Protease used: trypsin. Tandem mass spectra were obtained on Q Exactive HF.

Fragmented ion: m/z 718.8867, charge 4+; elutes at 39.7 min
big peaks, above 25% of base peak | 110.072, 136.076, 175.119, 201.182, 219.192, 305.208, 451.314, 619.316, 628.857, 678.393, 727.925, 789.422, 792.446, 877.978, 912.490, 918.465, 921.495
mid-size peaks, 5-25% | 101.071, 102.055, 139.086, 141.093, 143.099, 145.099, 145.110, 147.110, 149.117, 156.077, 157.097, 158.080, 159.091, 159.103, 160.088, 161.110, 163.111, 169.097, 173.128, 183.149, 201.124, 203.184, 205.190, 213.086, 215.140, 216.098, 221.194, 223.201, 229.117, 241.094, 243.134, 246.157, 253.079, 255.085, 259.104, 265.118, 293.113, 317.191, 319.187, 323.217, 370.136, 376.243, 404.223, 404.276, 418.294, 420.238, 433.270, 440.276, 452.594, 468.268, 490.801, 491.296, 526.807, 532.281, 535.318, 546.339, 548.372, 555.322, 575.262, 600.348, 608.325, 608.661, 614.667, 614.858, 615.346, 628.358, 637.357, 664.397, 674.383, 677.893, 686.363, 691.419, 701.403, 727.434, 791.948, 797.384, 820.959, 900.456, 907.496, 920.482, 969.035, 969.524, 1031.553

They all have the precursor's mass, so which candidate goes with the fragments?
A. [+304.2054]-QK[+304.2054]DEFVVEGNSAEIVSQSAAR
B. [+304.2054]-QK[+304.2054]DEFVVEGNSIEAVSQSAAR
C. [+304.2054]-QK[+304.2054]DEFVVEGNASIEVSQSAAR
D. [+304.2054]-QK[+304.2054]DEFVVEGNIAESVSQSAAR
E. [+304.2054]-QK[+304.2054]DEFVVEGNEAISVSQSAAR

Answer: B
The number of matched b and y ions is 18 for A, 20 for B, 16 for C, 16 for D and 16 for E.

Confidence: 0.99
Peak identities: immonium Q 101.071 | immonium E 102.055 | y3 2+ 159.103 | SI-CO internal 173.128 | y1 175.119 | SI internal 201.124 | IE-CO internal 215.140 | SQ internal 216.098 | VE internal 229.117 | GNS-H2O internal 241.094 | IE internal 243.134 | y2 246.157 | GNS internal 259.104 | y3 317.191 | y4 404.223 | b1 433.270 | b3 2+ 490.801 | y5 532.281 | b4 2+ 555.322 | y6 619.316 | b5 2+ 628.857 | b6 2+ 678.393 | b7 2+ 727.925 | y8 789.422 | b8 2+ 792.446 | b9 2+ 820.959 | b10 2+ 877.978 | y9-H2O 900.456 | b11-H2O 2+ 912.490 | y9 918.465 | b11 2+ 921.495 | b12-H2O 2+ 969.035 | b12-NH3 2+ 969.524 | y10 1031.553